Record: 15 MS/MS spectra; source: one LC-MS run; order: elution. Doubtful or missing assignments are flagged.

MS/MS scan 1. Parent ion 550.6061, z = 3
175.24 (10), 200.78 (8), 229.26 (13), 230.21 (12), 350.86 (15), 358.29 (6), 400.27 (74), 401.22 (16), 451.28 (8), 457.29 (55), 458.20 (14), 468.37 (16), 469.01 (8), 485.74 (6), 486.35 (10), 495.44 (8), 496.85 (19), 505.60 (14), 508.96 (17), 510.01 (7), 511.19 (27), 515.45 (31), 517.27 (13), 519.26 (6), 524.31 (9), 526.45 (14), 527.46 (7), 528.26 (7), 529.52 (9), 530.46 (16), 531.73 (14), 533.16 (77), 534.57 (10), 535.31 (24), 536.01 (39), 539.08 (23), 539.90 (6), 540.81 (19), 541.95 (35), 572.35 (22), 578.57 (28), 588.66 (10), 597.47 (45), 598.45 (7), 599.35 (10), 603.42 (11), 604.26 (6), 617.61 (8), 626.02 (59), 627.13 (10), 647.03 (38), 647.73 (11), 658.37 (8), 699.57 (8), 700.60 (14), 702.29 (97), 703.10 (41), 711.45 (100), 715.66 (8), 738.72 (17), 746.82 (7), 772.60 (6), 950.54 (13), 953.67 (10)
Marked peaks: 175.24 y1, 457.29 y3, 229.26 y3²⁺, 572.35 y4, 700.60 y5, 350.86 y5²⁺, 496.85 y7²⁺, 578.57 y8²⁺, 647.03 y9²⁺, 517.27 y11³⁺, 358.29 b3, 658.37 b5, 950.54 b7, 597.47 b9²⁺, 738.72 b11²⁺, 458.20 y3 M+1
ID: TQQHYYEKDPK[+57.0215]R (low); or TQQHYYEKD[+57.0215]PKR (very low); or TQQHYYEK[+57.0215]DPKR (very low)

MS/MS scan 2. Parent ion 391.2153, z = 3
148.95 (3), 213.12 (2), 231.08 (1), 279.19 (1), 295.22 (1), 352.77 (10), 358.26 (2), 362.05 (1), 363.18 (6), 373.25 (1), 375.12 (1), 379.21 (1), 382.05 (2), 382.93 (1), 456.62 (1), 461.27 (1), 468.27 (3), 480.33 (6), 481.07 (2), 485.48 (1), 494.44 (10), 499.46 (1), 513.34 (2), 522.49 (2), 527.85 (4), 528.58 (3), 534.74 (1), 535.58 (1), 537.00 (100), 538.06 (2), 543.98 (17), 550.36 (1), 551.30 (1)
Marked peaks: 352.77 y6²⁺, 480.33 y9²⁺, 537.00 y10²⁺, 468.27 b5, 527.85 y10-H2O²⁺
ID: VLSGE[-18.0106]DKSNIK (low); or VLS[-18.0106]GEDKSNIK (very low)

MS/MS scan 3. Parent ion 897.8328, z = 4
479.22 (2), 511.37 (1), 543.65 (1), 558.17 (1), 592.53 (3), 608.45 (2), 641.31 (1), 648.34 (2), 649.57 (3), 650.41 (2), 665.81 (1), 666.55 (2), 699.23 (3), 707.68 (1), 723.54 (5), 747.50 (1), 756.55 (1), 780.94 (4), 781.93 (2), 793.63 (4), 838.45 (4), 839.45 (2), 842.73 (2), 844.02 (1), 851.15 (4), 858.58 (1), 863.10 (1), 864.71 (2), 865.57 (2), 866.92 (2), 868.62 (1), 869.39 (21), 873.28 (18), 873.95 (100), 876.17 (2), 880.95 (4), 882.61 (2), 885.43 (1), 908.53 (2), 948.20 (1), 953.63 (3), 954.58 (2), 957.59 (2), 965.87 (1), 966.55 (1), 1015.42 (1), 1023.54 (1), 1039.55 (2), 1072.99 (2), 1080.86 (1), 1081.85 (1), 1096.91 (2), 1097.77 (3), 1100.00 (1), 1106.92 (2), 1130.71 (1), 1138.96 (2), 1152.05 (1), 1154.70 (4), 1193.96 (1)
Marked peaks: 699.23 b6, 608.45 b10²⁺, 780.94 b13²⁺, 838.45 b14²⁺, 953.63 b16²⁺, 1096.91 b19²⁺, 1154.70 b20²⁺, 592.53 y10-H3PO4²⁺, 851.15 y15-H3PO4²⁺, 873.28 precursor-H3PO4⁴⁺
ID: HGRQGYEEEEDDDDDDGDDDS[+79.9663]TEHVHQAHR (low); or HGRQGYEEEEDDDDDDGDDDST[+79.9663]EHVHQAHR (very low)
From protein: Histidine-rich calcium-binding protein (Hrc, Q9WVE4); Protein's organism: Mus musculus

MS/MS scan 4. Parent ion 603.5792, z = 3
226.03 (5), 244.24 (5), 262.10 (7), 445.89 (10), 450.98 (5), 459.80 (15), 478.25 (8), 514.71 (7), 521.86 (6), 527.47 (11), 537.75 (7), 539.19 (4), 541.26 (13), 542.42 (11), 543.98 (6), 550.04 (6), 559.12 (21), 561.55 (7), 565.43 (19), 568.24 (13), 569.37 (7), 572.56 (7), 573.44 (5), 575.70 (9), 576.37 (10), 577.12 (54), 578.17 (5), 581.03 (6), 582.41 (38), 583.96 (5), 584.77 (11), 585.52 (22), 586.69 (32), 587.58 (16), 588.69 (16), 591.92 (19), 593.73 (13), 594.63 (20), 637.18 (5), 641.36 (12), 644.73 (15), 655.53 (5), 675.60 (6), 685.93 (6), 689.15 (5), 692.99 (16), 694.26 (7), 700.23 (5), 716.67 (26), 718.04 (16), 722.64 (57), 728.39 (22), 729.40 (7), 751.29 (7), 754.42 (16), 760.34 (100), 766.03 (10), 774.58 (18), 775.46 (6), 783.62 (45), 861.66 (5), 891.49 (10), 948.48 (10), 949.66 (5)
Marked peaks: 262.10 y2, 478.25 y4, 641.36 y5, 728.39 y6, 891.49 y7, 514.71 y8²⁺, 586.69 y10²⁺, 644.73 y11²⁺, 718.04 y12²⁺, 783.62 y13²⁺, 565.43 y14³⁺, 637.18 b5, 694.26 b6, 459.80 b8²⁺, 541.26 b9²⁺, 584.77 b10²⁺, 226.03 b2-H2O, 575.70 b10-H2O²⁺, 774.58 b13²⁺ or y13-H2O²⁺, 729.40 y6 M+1
ID: DKMM[+15.9949]N[+0.9840]GSHYSYSESR (moderate); or DKM[+15.9949]MN[+0.9840]GSHYSYSESR (very low)
From protein: Parkinson disease protein 7 homolog (Park7, Q99LX0); Protein's organism: Mus musculus

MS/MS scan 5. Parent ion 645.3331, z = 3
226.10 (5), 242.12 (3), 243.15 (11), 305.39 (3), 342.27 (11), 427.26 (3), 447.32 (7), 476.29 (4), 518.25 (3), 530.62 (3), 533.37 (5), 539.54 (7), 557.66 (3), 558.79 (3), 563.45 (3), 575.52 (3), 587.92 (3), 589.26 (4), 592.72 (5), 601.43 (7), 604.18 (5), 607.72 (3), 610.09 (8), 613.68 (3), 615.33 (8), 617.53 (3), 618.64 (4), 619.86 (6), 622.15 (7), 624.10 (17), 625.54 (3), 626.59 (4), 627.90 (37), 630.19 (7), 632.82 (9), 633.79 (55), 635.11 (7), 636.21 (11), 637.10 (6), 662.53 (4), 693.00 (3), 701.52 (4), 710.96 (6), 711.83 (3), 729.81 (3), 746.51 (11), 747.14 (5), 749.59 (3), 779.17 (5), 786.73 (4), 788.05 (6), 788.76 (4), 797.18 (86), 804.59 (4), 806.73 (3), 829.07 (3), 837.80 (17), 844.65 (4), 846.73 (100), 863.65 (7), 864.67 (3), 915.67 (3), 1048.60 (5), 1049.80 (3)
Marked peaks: 476.29 y4, 804.59 y7, 710.96 y13²⁺, 746.51 y14²⁺, 797.18 y15²⁺, 846.73 y16²⁺, 243.15 b2, 342.27 b3, 615.33 b6, 837.80 y16-H2O²⁺ or y16-NH3²⁺
ID: NQVTATK[+57.0215]ADGSTQVIDTK (very low); or NQVTATKAD[+57.0215]GSTQVIDTK (very low)

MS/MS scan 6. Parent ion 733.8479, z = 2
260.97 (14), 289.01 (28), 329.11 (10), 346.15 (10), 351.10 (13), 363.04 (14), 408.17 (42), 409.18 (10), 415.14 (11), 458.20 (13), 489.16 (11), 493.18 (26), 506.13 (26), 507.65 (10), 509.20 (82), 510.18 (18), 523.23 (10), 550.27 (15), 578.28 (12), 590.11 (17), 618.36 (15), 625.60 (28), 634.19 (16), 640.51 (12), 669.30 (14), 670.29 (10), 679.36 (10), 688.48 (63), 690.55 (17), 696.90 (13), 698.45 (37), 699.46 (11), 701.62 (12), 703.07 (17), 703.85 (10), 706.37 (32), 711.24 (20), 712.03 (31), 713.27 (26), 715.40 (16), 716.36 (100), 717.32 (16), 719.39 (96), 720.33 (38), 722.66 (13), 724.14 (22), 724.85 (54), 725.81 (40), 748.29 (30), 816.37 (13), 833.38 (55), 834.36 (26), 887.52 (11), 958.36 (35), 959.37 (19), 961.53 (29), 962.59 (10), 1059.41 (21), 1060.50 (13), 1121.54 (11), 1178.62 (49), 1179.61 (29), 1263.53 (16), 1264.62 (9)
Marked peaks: 351.10 y3, 408.17 y4, 509.20 y5, 719.39 y7, 833.38 y8, 961.53 y9, 1121.54 y10, 1178.62 y11, 289.01 b2, 346.15 b3, 506.13 b4, 634.19 b5, 748.29 b6, 958.36 b8, 1059.41 b9, 1263.53 b11, 816.37 y8-NH3, 260.97 a2, 724.85 precursor-H2O²⁺, 409.18 y4 M+1, 510.18 y5 M+1, 720.33 y7 M+1, 834.36 y8 M+1, 959.37 b8 M+1, 962.59 y9 M+1, 1060.50 b9 M+1, 1179.61 y11 M+1, 1264.62 b11 M+1
ID: [+57.0215]-C[+57.0215]AGC[+57.0215]KNPITGFGK (high)
Share of listed intensity explained: 52%

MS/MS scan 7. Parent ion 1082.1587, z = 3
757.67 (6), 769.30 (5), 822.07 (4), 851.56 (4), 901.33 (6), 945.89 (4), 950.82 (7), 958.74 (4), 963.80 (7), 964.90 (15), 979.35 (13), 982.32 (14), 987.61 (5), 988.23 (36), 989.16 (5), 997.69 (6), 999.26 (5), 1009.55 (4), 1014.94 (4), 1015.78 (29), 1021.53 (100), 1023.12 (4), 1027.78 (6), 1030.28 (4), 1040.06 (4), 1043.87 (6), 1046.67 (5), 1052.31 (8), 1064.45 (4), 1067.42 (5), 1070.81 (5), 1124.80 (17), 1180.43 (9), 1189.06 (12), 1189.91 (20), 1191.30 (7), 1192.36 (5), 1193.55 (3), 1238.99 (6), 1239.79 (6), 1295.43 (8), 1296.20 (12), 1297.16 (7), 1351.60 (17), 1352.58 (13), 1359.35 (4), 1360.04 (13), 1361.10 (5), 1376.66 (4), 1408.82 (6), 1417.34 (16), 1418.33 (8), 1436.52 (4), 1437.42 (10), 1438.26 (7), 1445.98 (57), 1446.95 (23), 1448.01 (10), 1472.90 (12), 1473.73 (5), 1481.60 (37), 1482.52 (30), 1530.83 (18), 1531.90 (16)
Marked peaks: 1191.30 y9, 1376.66 y10, 1124.80 y17²⁺, 1189.06 y18²⁺, 1295.43 y20²⁺, 1417.34 y22²⁺, 1445.98 y23²⁺, 1481.60 y24²⁺, 988.23 y24³⁺, 1530.83 y25²⁺, 997.69 b10, 979.35 y15²⁺ or b10-H2O, 1360.04 y21²⁺ or b23-H2O²⁺, 1192.36 y9 M+1
ID: AIVAGDQNVEYKGTVWHK[+57.0215]DC[+57.0215]FTC[+57.0215]SNC[+57.0215]K (very low); or AIVAGDQNVEYK[+57.0215]GTVWHKDC[+57.0215]FTC[+57.0215]SNC[+57.0215]K (very low); or AIVAGDQNVEYKGTVWH[+57.0215]KDC[+57.0215]FTC[+57.0215]SNC[+57.0215]K (very low); or AIVAGDQNVEYKGTVWHKD[+57.0215]C[+57.0215]FTC[+57.0215]SNC[+57.0215]K (very low)

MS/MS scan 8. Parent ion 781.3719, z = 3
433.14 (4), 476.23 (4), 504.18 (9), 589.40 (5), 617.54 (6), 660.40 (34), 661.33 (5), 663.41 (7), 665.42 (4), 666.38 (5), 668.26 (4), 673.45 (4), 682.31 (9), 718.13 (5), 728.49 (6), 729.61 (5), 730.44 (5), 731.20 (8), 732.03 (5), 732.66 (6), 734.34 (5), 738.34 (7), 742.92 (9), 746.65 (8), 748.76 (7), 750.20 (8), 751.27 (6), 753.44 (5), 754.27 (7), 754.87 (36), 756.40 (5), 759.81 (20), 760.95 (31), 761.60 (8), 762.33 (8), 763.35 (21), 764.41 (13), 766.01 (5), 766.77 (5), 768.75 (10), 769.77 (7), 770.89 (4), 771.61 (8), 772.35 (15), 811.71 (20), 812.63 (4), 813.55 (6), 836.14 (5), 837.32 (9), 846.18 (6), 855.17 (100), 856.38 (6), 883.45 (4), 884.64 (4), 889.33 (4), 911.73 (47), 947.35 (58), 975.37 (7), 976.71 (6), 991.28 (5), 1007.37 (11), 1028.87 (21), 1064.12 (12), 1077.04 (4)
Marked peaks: 760.95 y14²⁺, 811.71 y15²⁺, 855.17 y16²⁺, 911.73 y17²⁺, 947.35 y18²⁺, 1028.87 y19²⁺, 433.14 b4-NH3, 504.18 b5-NH3
ID: NN[+0.9840]GYAISTPTSEQYRGDGIAAR (low)

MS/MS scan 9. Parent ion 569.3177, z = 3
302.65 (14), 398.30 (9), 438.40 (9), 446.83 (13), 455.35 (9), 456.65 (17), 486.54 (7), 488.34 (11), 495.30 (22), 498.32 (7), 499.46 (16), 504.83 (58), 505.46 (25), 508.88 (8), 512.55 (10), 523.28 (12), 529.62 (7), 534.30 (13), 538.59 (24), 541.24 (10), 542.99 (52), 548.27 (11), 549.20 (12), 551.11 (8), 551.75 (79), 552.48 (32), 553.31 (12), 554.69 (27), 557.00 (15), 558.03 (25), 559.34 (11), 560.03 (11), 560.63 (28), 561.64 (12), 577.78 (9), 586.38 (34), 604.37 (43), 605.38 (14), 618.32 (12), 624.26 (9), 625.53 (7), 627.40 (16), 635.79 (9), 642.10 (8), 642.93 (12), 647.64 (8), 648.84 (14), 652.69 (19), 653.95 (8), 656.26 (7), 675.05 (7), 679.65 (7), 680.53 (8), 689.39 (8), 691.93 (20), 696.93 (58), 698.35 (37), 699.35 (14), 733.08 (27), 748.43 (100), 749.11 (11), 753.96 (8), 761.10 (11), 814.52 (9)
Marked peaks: 604.37 y5, 814.52 y7, 504.83 y9²⁺, 618.32 y11²⁺, 675.05 y12²⁺, 761.10 y13²⁺, 698.35 b6, 398.30 b7²⁺, 446.83 b8²⁺, 495.30 b9²⁺, 551.75 b10²⁺, 586.38 y5-H2O, 542.99 b10-H2O²⁺, 605.38 y5 M+1, 699.35 b6 M+1
ID: GQD[+57.0215]IKVPPPLPQFGR (low); or [+57.0215]-GQDIKVPPPLPQFGR (very low)

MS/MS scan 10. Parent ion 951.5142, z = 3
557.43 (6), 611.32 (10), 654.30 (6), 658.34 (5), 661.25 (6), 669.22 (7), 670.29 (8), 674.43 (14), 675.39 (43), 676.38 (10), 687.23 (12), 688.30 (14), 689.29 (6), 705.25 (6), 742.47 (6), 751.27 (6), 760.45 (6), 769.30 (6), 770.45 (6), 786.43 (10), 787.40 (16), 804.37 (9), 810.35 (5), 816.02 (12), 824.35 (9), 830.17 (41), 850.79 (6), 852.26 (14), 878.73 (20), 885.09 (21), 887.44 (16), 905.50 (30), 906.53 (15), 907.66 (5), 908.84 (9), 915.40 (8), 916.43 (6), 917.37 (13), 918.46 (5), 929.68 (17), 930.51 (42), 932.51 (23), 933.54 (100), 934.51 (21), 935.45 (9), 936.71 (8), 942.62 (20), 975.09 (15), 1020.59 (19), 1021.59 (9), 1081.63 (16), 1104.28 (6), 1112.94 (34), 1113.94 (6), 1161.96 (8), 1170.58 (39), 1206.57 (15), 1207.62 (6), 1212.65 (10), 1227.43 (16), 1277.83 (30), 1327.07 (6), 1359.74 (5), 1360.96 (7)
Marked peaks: 905.50 y8, 760.45 y12²⁺, 878.73 y14²⁺, 1112.94 y19²⁺, 1170.58 y20²⁺, 885.09 y23³⁺, 824.35 b15²⁺, 917.37 b16²⁺, 887.44 y8-H2O, 611.32 b6-H2O, 906.53 y8 M+1
ID: SLVTLDGGKLIHVQK[+58.0055]WNGQETTLTR (very low); or SLVTLDGGK[+58.0055]LIHVQKWNGQETTLTR (very low)

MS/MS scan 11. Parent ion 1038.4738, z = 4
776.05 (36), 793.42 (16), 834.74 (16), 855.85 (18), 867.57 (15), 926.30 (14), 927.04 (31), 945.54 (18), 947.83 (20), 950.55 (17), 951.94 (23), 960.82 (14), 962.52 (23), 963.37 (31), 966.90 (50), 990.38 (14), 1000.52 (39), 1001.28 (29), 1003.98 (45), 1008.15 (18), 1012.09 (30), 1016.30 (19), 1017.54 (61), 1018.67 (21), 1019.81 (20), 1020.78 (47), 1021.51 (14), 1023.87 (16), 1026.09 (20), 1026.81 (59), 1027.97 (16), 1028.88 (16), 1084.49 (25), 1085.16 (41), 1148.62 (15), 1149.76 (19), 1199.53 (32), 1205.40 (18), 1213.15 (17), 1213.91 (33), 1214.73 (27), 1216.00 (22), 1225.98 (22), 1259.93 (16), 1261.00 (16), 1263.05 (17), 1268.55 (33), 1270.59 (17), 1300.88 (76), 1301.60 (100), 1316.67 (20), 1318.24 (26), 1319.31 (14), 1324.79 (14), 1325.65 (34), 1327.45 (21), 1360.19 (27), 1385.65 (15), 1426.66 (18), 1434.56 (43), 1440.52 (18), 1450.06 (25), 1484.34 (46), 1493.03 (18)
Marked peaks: nothing assigned
ID: unassigned

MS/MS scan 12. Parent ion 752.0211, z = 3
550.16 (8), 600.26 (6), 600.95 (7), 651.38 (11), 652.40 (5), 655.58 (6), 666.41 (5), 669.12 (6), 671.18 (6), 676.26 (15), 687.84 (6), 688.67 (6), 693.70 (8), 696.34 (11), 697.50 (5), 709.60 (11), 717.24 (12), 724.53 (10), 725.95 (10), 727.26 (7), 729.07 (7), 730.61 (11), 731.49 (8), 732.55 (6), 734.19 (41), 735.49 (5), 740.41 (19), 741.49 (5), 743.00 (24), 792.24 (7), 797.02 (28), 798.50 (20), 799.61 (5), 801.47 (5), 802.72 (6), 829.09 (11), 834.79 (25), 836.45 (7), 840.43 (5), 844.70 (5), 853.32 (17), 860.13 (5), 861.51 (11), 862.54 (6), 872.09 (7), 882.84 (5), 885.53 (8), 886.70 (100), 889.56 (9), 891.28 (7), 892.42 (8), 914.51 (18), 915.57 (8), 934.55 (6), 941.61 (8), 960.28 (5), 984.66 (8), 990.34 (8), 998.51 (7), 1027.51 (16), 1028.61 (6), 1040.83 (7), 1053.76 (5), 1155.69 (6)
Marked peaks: 651.38 y5, 798.50 y6, 801.47 b7, 914.51 b8, 1027.51 b9, 1155.69 b10, 853.32 b15²⁺, 696.34 b6-H2O, 652.40 y5 M+1, 697.50 b6-H2O M+1, 799.61 y6 M+1, 915.57 b8 M+1, 1028.61 b9 M+1
ID: C[+39.9949]SVIRDSLLQDGEFTM[+15.9949]DLR (moderate)

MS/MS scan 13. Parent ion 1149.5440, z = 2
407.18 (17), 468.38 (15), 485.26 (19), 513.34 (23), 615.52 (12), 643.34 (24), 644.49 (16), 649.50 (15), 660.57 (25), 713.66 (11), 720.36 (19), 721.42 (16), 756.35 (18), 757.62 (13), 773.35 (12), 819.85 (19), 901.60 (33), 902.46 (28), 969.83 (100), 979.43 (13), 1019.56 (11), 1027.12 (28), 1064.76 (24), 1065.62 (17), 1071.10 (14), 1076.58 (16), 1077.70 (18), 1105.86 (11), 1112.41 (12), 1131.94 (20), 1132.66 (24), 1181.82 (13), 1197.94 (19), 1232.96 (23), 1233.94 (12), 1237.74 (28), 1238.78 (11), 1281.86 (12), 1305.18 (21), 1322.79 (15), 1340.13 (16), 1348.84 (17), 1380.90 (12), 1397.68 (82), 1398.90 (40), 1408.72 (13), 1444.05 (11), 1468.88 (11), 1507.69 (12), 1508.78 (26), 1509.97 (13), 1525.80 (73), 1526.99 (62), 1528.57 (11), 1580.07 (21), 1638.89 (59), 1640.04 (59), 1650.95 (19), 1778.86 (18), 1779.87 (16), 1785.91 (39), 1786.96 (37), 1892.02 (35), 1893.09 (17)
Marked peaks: 649.50 y5, 1077.70 y9, 1237.74 y10, 1397.68 y11, 1525.80 y12, 1638.89 y13, 1785.91 y14, 1064.76 y17²⁺, 513.34 b5, 660.57 b6, 901.60 b8, 1778.86 b15, 1892.02 b16, 1508.78 y12-NH3, 969.83 y16-H2O²⁺, 1238.78 y10 M+1, 1509.97 y12-NH3 M+1, 1526.99 y12 M+1, 1640.04 y13 M+1, 1779.87 b15 M+1, 1786.96 y14 M+1, 1893.09 b16 M+1
ID: LGD[+57.0215]GLFLQC[+57.0215]C[+57.0215]EEVAELYPK (low); or [+57.0215]-LGDGLFLQC[+57.0215]C[+57.0215]EEVAELYPK (very low)

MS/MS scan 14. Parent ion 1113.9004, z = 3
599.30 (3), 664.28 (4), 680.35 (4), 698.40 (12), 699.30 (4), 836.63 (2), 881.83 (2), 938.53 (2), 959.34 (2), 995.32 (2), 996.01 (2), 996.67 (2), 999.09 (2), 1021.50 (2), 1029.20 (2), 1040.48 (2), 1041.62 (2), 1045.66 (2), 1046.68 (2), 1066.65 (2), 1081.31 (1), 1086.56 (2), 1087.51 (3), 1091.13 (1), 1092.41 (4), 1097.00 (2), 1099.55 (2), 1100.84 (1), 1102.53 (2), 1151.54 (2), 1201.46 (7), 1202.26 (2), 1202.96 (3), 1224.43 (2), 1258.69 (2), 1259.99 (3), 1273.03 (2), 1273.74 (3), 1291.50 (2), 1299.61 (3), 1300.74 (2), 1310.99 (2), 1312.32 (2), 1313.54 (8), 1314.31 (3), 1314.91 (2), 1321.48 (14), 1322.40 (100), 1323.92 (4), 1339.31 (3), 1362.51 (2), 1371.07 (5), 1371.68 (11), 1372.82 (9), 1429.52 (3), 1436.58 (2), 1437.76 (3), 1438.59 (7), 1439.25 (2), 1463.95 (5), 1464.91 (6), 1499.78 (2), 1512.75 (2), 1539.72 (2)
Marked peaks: 664.28 y6, 1299.61 y12, 1321.48 y25²⁺, 1371.07 y26²⁺, 1463.95 y28²⁺, 599.30 b7, 698.40 b8, 1086.56 b22²⁺, 1313.54 y25-NH3²⁺, 680.35 b8-H2O, 699.30 b8 M+1, 1300.74 y12 M+1
ID: AALSAGKVPPETIDSVIVGNVMQSSSDAAYLAR + a sodium ion in place of a proton (+21.982 Da) (site open) (low)

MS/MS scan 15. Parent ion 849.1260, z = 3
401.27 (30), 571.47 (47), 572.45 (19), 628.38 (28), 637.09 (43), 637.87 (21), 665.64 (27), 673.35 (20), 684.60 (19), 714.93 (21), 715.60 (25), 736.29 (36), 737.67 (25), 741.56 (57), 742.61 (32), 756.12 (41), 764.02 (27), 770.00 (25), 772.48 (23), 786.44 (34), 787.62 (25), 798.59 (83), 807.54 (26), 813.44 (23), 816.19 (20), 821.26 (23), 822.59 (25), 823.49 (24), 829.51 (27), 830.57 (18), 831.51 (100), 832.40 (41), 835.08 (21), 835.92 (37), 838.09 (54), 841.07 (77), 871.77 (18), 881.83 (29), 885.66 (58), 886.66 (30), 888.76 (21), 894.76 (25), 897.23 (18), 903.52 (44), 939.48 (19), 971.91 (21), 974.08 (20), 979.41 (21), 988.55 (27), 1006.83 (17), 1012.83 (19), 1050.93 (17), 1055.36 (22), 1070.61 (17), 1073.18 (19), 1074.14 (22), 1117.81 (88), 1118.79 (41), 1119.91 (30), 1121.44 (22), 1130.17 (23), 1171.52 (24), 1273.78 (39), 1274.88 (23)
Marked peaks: 401.27 y3, 571.47 y5, 684.60 y6, 741.56 y7, 888.76 y8, 1117.81 y10, 1273.78 y12, 673.35 y13²⁺, 786.44 b8, 885.66 b9, 637.09 b13²⁺, 665.64 b14²⁺, 714.93 b15²⁺, 772.48 b16²⁺, 829.51 b17²⁺, 1073.18 b22²⁺, 1070.61 b11-NH3, 572.45 y5 M+1, 742.61 y7 M+1, 886.66 b9 M+1, 1118.79 y10 M+1, 1274.88 y12 M+1
ID: TGVKDLTAVSN[+0.9840]NAGVDNFGLGLLLR (low); or TGVKDLTAVSNN[+0.9840]AGVDNFGLGLLLR (low)
From protein: Succinyl-CoA:3-ketoacid coenzyme A transferase 1, mitochondrial (Oxct1, Q9D0K2); Protein's organism: Mus musculus

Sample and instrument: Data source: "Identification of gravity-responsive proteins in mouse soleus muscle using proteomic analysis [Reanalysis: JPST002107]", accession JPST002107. Species of origin: Mus musculus. Sample details: strain: C57BL/6J; material: soleus muscle; treatment: hypergravity. The protease here was trypsin. Run on LTQ Orbitrap Elite. Fragment m/z values are accurate only to about 0.5.